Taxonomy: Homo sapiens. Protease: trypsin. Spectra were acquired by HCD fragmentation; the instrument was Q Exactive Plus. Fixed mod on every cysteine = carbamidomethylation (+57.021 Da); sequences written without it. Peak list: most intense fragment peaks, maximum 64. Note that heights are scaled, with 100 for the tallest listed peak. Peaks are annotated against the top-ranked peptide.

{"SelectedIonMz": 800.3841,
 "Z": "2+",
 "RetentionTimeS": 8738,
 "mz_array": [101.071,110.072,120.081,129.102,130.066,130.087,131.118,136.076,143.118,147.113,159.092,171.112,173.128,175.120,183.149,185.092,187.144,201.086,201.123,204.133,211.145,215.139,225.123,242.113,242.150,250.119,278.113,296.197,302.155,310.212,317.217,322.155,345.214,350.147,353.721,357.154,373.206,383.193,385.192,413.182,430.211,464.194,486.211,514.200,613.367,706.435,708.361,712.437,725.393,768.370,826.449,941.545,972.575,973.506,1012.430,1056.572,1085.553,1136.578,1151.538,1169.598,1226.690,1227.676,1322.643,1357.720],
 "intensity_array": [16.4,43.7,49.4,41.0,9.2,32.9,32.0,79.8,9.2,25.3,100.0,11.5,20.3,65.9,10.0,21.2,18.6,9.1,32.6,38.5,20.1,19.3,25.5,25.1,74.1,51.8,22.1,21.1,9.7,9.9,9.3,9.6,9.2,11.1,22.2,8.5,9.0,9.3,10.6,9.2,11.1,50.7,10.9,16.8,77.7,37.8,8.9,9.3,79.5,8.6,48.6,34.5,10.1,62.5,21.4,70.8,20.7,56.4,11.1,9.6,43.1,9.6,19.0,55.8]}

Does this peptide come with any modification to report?
No modification to report.

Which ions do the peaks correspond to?
175.12 (y(1) +R) | 725.39 (y(6)) | 826.45 (y(7) +T) | 973.51 (y(8) +F) | 1136.58 (y(9) +Y) | 1322.64 (y(10) +W) | 278.11 (b(2) +NY) | 464.19 (b(3) +W) | 708.36 (y(6)-NH3) | 250.12 (a(2)) | 120.08 (immonium F) | 136.08 (immonium Y) | 159.09 (immonium W)

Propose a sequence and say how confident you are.
1. NYWYFTPPNLER [firm, 99%]